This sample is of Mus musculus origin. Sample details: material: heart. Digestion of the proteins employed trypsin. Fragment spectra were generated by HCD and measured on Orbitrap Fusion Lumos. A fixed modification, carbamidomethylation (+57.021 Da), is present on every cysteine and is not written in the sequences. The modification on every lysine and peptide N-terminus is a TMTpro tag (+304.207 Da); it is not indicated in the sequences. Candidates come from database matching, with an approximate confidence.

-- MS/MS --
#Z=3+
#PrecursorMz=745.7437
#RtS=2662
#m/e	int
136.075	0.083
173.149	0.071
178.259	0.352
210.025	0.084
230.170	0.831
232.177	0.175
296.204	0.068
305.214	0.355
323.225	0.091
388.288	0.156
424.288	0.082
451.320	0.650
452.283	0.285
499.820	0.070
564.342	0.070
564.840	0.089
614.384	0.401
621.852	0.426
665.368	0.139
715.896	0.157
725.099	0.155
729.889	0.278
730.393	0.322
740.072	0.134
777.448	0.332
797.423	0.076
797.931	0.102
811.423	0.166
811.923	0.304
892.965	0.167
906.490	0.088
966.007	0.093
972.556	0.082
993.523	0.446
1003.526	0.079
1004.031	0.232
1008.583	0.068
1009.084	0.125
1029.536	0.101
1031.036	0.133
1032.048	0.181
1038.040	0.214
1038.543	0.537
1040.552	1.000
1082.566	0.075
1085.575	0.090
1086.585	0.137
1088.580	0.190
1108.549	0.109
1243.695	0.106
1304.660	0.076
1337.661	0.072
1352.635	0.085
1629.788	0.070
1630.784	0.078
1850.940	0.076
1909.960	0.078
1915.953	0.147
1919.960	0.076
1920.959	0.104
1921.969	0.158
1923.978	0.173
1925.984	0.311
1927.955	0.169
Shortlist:
- FKNEDSEYYK [0.99]
Modifications: only the fixed ones
Explained intensity: 39%
Bond coverage: 8 of 9
Source protein: Calsequestrin-2 (Casq2, O09161)
Location: 171-180
Specificity: one end was not made by the enzyme
Order not shown by the fragments: K2-N3
Peaks accounted for: 136.075: Y immonium, 305.214: cleaved tag, 424.288: a1, 451.320: y1, 452.283: b1, 499.820: b3^2, 564.342: b4^2, 564.840: b4^2 iso1, 614.384: y2, 621.852: b5^2, 665.368: b6^2, 729.889: b7^2, 730.393: b7^2 iso1, 740.072: p-NH3^3, 777.448: y3, 811.423: b8^2, 811.923: b8^2 iso1, 906.490: y4, 993.523: y5, 1108.549: y6